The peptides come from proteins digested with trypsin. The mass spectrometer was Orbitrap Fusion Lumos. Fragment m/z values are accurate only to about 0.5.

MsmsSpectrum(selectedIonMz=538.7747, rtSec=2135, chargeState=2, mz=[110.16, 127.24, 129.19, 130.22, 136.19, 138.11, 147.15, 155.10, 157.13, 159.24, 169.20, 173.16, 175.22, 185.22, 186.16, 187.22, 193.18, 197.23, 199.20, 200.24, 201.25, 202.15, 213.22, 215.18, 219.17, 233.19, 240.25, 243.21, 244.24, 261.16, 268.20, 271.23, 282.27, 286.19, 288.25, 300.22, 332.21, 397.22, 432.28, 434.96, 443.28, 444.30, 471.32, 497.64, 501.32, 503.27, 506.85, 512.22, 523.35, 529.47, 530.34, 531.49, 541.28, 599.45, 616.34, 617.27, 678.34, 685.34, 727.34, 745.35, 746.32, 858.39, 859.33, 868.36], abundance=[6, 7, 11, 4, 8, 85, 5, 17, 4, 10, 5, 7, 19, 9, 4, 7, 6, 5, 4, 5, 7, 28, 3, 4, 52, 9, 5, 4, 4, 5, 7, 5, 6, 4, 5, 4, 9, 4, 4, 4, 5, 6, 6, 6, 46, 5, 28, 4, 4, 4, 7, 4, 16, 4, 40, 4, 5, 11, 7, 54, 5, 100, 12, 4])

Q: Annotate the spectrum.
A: y1+ +R 175.22, y2+ +I 288.25, y4+ +GV 444.30, y5+ +G 501.32, y6+ +D 616.34, y7+ +E 745.35, y8+ +L 858.39, y9++ +M[Oxidation] 503.27, b2+ +AM[Oxidation] 219.17, b3+ +L 332.21, y1-H2O+ 157.13, y2-NH3+ 271.23, y7-H2O+ 727.34, b4-H2O+ 443.28, y6+ isotope 617.27, y7+ isotope 746.32, y8+ isotope 859.33

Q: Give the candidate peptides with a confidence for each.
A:
- AM[Oxidation]LEDGGVIR (firm, 99%)

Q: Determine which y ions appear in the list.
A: y1, y2, y4, y5, y6, y7, y8 and y9.

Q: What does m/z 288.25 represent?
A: m/z 288.25 is labelled y2+, which refers to the last 2 residues (IR), charge 1+.

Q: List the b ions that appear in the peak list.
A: b2 and b3.